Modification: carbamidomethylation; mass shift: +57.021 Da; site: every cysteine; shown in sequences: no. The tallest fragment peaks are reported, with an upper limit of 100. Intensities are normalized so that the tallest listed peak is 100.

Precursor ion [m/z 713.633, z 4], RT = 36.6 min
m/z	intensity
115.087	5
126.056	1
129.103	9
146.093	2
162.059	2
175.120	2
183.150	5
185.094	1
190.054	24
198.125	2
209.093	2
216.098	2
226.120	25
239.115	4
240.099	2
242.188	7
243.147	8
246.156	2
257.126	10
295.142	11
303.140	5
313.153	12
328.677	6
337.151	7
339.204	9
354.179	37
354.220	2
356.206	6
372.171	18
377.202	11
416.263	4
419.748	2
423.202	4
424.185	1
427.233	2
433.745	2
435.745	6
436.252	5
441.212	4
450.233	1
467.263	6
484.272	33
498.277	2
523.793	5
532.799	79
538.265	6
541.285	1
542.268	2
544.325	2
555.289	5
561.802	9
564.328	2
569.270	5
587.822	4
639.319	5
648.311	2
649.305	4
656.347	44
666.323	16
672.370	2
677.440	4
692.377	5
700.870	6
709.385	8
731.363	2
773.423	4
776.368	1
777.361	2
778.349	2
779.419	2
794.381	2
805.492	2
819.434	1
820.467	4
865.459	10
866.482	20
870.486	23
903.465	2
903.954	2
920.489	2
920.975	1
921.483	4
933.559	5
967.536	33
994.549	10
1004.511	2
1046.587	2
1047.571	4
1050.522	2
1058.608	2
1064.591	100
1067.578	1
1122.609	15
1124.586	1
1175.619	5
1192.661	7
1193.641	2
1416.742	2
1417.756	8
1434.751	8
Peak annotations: 175.120 = y1+; 246.156 = y2+; 416.263 = y4+; 544.325 = y5+; 773.423 = y7+; 870.486 = y8+; 435.745 = y8++; 967.536 = y9+; 484.272 = y9++; 1064.591 = y10+; 532.799 = y10++; 1192.661 = y11+; 1417.756 = y13+; 709.385 = y13++; 865.459 = y16++; 190.054 = b1+; 303.140 = b2+; 656.347 = b5+; 328.677 = b5++; 377.202 = b6++; 866.482 = b7+; 433.745 = b7++; 994.549 = b8+; 1122.609 = b9+; 561.802 = b9++; 1434.751 = b12+; 427.233 = y8-NH3++; 1046.587 = y10-H2O+; 1047.571 = y10-NH3+; 523.793 = y10-H2O++; 1175.619 = y11-NH3+; 587.822 = y11-H2O++; 700.870 = y13-NH3++; 920.489 = y17-H2O++; 920.975 = y17-NH3++; 639.319 = b5-NH3+; 1058.608 = b9-CH4SO+; 1416.742 = b12-H2O+; 162.059 = a1+; 185.094 = int(PS); 198.125 = int(PQ-CO); 216.098 = int(SQ); 226.120 = int(PQ); 242.188 = int(LK); 257.126 = int(QQ); 295.142 = int(QPS-H2O); 313.153 = int(QPS); 339.204 = int(QPL); 354.179 = int(QQP); 441.212 = int(QQPS); 467.263 = int(QPLQ); 538.265 = int(PSQPQ); 666.323 = int(PSQPQQ); 692.377 = int(PQPLQQ)
Best candidate: [Acetyl]-M[Oxidation]LKPQPLQQPSQPQQPPPTQQAVAR (confident)
Molecular formula: C124H203N37O38S; Calculated monoisotopic mass: 2850.4810 Da; Bonds covered: 17 of 24; Protein: Ataxin-2-like protein (ATXN2L, Q8WWM7); Species: Homo sapiens; Measured neutral mass: 2850.503 Da; Residues whose order the peaks leave open: K3-Q5, P10-Q12, P13-Q14, T19-Q20, A22-V23

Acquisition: Organism: Homo sapiens. Proteins were proteolysed with trypsin. Peptides were fragmented with HCD.